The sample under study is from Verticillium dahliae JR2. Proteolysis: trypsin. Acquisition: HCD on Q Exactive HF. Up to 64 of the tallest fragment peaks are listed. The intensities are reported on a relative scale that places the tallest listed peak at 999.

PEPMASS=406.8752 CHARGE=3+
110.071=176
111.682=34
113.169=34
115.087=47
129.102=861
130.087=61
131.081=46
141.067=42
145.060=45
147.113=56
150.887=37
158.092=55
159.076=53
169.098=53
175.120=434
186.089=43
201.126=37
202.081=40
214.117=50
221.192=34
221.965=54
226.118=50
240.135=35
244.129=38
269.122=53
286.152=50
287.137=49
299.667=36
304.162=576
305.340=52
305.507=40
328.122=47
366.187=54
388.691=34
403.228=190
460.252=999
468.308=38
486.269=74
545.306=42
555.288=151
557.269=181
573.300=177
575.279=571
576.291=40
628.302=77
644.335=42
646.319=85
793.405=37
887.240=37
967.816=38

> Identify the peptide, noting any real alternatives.
KVNSGSADGVER - 99%

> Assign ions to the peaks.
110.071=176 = unknown
111.682=34 = unknown
113.169=34 = unknown
115.087=47 = unknown
129.102=861 = unknown
130.087=61 = unknown
131.081=46 = int SA-CO
141.067=42 = int SA-H2O
145.060=45 = int SG
147.113=56 = unknown
150.887=37 = unknown
158.092=55 = y(1)-NH3
159.076=53 = int SA
169.098=53 = unknown
175.120=434 = y(1)
186.089=43 = unknown
201.126=37 = unknown
202.081=40 = int NS
214.117=50 = int VN
221.192=34 = unknown
221.965=54 = unknown
226.118=50 = unknown
240.135=35 = unknown
244.129=38 = unknown
269.122=53 = unknown
286.152=50 = y(2)-H2O
287.137=49 = y(2)-NH3
299.667=36 = unknown
304.162=576 = y(2)
305.340=52 = unknown
305.507=40 = unknown
328.122=47 = unknown
366.187=54 = unknown
388.691=34 = unknown
403.228=190 = y(3)
460.252=999 = y(4)
468.308=38 = unknown
486.269=74 = b(5)
545.306=42 = a(6)
555.288=151 = b(6)-H2O
557.269=181 = y(5)-H2O
573.300=177 = b(6)
575.279=571 = y(5)
576.291=40 = unknown
628.302=77 = y(6)-H2O
644.335=42 = b(7)
646.319=85 = y(6)
793.405=37 = unknown
887.240=37 = unknown
967.816=38 = unknown

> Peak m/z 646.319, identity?
At m/z 646.319 the ion is y(6), which denotes the last 6 residues (ADGVER), charge 1+.

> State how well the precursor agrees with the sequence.
Against the calculated m/z of 406.8740, the error is +3.1 ppm.

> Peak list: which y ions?
y1, y2, y3, y4, y5 and y6.